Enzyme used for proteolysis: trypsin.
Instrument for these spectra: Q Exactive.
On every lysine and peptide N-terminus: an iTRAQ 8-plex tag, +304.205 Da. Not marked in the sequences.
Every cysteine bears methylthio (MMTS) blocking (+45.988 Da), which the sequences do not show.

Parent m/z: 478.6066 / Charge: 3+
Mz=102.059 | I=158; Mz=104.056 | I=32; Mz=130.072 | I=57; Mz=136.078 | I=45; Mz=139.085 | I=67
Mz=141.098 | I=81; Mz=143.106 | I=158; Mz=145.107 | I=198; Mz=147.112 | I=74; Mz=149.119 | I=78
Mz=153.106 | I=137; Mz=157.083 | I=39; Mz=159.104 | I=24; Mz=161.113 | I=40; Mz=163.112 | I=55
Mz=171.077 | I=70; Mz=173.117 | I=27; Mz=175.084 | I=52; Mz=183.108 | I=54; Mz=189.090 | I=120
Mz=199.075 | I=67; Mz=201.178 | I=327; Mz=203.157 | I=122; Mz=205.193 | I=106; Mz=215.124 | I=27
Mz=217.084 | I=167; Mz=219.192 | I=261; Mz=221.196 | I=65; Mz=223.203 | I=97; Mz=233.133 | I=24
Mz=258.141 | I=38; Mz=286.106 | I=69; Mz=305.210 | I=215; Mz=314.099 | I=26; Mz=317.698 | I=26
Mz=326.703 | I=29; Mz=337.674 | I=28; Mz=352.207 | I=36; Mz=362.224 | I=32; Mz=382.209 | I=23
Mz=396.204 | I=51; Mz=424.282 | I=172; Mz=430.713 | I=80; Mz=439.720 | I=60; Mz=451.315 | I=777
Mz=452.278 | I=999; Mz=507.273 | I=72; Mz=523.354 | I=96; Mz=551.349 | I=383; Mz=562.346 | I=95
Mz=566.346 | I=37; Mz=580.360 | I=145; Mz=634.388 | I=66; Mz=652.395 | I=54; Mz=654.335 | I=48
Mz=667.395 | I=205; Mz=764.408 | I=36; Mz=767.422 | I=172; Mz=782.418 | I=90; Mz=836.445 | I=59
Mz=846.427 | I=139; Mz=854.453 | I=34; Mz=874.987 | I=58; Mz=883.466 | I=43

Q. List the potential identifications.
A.
#1 FVTDSEK: 99%

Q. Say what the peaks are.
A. 452.278 = b1, 451.315 = y1, 551.349 = b2, 305.210 = whole tag, 667.395 = y3, 424.282 = a1, 767.422 = b4, 580.360 = y2, 523.354 = a2, 562.346 = y2-H2O, 782.418 = y4, 634.388 = b3-H2O, 836.445 = b5-H2O, 652.395 = b3, 883.466 = y5, 764.408 = y4-H2O, 854.453 = b5

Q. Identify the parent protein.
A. RuBisCO large subunit-binding protein subunit beta (Lalb_Chr20g0108871, A0A6A4NVJ9, Lupinus albus), residues 260 to 266; it is shared, with other genes numbering 4.